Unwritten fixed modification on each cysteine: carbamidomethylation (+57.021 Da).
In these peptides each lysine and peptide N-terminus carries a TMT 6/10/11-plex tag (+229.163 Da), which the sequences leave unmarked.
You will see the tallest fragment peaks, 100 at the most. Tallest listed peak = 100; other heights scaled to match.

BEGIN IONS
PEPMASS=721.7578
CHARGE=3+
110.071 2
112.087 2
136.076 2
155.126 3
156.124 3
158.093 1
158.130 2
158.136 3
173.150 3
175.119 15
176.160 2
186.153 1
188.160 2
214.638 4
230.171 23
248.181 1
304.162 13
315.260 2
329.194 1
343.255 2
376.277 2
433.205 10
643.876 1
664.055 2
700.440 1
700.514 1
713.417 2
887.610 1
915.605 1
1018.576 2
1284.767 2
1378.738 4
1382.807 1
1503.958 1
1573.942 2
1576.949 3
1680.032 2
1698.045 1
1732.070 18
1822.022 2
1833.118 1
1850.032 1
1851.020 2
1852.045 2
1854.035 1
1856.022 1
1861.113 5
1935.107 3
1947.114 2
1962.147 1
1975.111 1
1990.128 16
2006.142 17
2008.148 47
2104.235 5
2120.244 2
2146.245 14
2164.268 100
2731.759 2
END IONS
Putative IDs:
1) LKSQTEKLDEER (90%)
Elemental formula: C85[13C]12H166N21[15N]3O30
Mass error: +0.0 ppm
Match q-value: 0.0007
Protein match: Rab11 family-interacting protein 4 (RAB11FIP4, Q86YS3)
Location: 443-454
Species: Homo sapiens
Measured neutral mass: 2162.252 Da
Assigned peaks:
175.119 y1
304.162 y2
433.205 y3
1018.576 y6
343.255 b1
700.514 b2
915.605 b4
158.093 y1-NH3
315.260 a1
887.610 a4
112.087 R-NH3 immonium
230.171 intact tag

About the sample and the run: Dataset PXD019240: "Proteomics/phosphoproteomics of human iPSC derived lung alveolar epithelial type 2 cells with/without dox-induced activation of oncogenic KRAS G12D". The sample was obtained from Homo sapiens. Sample conditions: strain: iPSC line with NKX2-1 GFP and SFTPC tdTomato reporters; material: iPSC-derived alveolar epithelial type 2 cells; genotype: doxycycline-inducible KRAS G12D in AAVS1; extract: whole proteome; tmt mix: doxycycline vs vehicle. Enzymatic digestion was performed using trypsin. MS/MS acquired on Q Exactive HF-X. Multiply charged fragments may be listed at their singly charged m/z, since the data were charge-deconvoluted.